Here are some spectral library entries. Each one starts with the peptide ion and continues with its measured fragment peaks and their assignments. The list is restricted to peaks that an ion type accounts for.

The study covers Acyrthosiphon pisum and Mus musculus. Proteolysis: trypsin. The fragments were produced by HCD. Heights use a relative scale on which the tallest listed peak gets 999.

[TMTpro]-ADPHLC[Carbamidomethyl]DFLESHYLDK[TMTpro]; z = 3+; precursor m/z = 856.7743
110.0713 293 immonium H
207.1240 26 int(PH-CO)
225.0983 52 int(SH)
235.1190 142 int(PH)
301.1294 33 int(HY)
305.2145 66 whole tag
348.2031 31 int(PHL)
363.1989 85 b4^2
376.2516 73 b1
388.1617 35 int(SHY)
419.7409 28 b5^2
451.3201 242 y1
490.2784 66 y5^2
491.2786 999 b2
557.2697 136 b7^2
566.3470 203 y2
588.3313 64 b3
623.2609 122 int(PHLC[Carbamidomethyl]D)
630.8039 110 b8^2
679.4310 312 y3
687.3459 46 b9^2
697.3955 48 a4
725.3902 124 b4
751.8666 62 b10^2
752.3683 68 b10^2 iso1
770.3282 66 int(PHLC[Carbamidomethyl]DF)
786.3752 45 b11-H2O^2
786.8782 54 b11-H2O^2 iso1
795.3827 40 b11^2
795.8846 52 b11^2 iso1
810.4796 32 a5
838.4742 58 b5
842.4942 290 y4
863.9119 32 b12^2
979.5534 102 y5
1039.5208 85 y14^2
1040.0225 178 y14^2 iso1
1066.5854 91 y6
1113.5323 69 b7
1195.6305 63 y7
1260.6005 30 b8
1308.7129 27 y8
1455.7808 27 y9
1502.7280 34 b10
Confidence: 0.99

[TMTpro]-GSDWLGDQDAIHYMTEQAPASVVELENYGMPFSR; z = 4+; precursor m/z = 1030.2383
110.0712 229 immonium H
136.0756 73 immonium Y
141.1021 188 int(AP-CO)
159.0915 47 immonium W
169.0970 233 int(AP)
175.1188 141 y1
187.1076 52 int(SV)
215.1390 54 int(EL-CO)
229.1183 101 int(VE)
238.1186 539 int(PAS-H2O)
243.1339 53 int(EL)
244.0928 48 int(DQ)
245.1274 47 y2-NH3
256.1292 216 int(PAS)
262.1510 105 y2
355.1978 89 int(PASV)
454.2665 56 int(PASVV)
489.2458 154 y4-NH3
506.2725 999 y4
564.2955 292 b3
583.3094 75 int(PASVVE)
637.3134 185 y5
694.3347 565 y6
750.3750 296 b4
800.3904 349 b12^2
857.3985 231 y7
863.4596 227 b5
881.9224 298 b13^2
920.4811 52 b6
947.4426 267 b14^2
971.4415 328 y8
988.9615 113 b15-H2O^2
997.9666 134 b15^2
1035.5081 146 b7
1053.4824 83 b16-H2O^2
1062.4884 215 b16^2
1083.4631 48 y9-NH3
1100.4841 271 y9
1113.0217 86 y20^2
1126.5175 385 b17^2
1127.0184 603 b17^2 iso1
1153.0305 54 b18-H2O^2
1153.5297 113 b18-NH3^2
1162.0358 583 b18^2
1162.5366 996 b18^2 iso1
1213.5680 158 y10
1278.5957 65 b9
1280.5927 75 b21-H2O^2
1342.6105 147 y11
1349.6298 64 b10
1441.6787 77 y12
1462.7156 74 b11
Confidence: 0.99

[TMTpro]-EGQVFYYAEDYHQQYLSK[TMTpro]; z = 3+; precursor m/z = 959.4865
110.0713 999 immonium H
120.0809 256 immonium F
136.0757 600 immonium Y
266.1251 118 int(HQ)
301.1298 137 int(YH)
305.2147 151 whole tag
429.1888 74 int(YHQ)
434.2580 221 b1
451.3205 322 y1
479.1779 61 int(YAED)
491.2791 76 b2
538.3527 608 y2
557.2465 63 int(YHQQ)
591.3431 84 a3
604.3421 79 y7^2
604.8436 102 y7^2 iso1
619.3378 449 b3
651.4369 450 y3
690.4114 103 a4
718.4061 627 b4
814.5001 411 y4
837.4796 65 a5
865.4747 589 b5
903.9199 58 b12^2
904.4213 111 b12^2 iso1
925.5341 132 y5-NH3
942.5598 259 y5
967.9490 65 b13^2
1000.5447 79 a6
1028.5387 407 b6
1053.5952 117 y6-NH3
1070.6180 209 y6
1191.6016 154 b7
1192.6049 168 b7 iso1
1207.6776 69 y7
1208.6807 83 y7 iso1
1262.6398 81 b8
1263.6427 95 b8 iso1
1506.7087 201 b10
1507.7117 302 b10 iso1
1669.7710 75 b11
1670.7745 134 b11 iso1
Confidence: 0.99

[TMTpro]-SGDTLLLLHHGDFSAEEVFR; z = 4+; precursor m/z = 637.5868
110.0712 679 immonium H
120.0808 264 immonium F
158.0923 40 y1-NH3
175.1189 188 y1
195.0877 48 int(HG)
199.1805 86 int(LL-CO)
223.1554 43 int(LH-CO)
227.1755 77 int(LL)
247.1303 43 int(HH-CO)
251.1503 83 int(LH)
275.1252 132 int(HH)
305.1609 92 y2-NH3
310.1147 79 int(HGD)
322.1875 121 y2
364.2345 114 int(LLH)
388.2093 39 int(LHH)
392.2470 62 b1
421.2559 181 y3
447.1737 59 int(HHGD)
449.2682 105 b2
477.3188 42 int(LLLH)
550.2985 300 y4
564.2950 637 b3
647.2958 215 y11^2
647.3333 230 b4-H2O
661.3304 59 y5-H2O
665.3426 999 b4
679.3409 329 y5
715.8259 155 y12^2
750.3779 253 y6
750.4323 100 a5
760.4160 76 b5-H2O
772.3677 47 y13^2
772.8694 51 y13^2 iso1
778.4263 597 b5
782.4263 119 b12^2
828.9100 83 y14^2
837.4101 197 y7
885.4516 91 y15^2
885.9529 114 y15^2 iso1
890.4747 45 b14-H2O^2
890.9730 59 b14-H2O^2 iso1
891.5131 189 b6
984.4788 211 y8
1004.5954 93 b7
1099.5066 87 y9
1117.6797 72 b8
1138.5172 47 y10-H2O
1156.5277 532 y10
1293.5867 354 y11
1430.6449 44 y12
Confidence: 0.99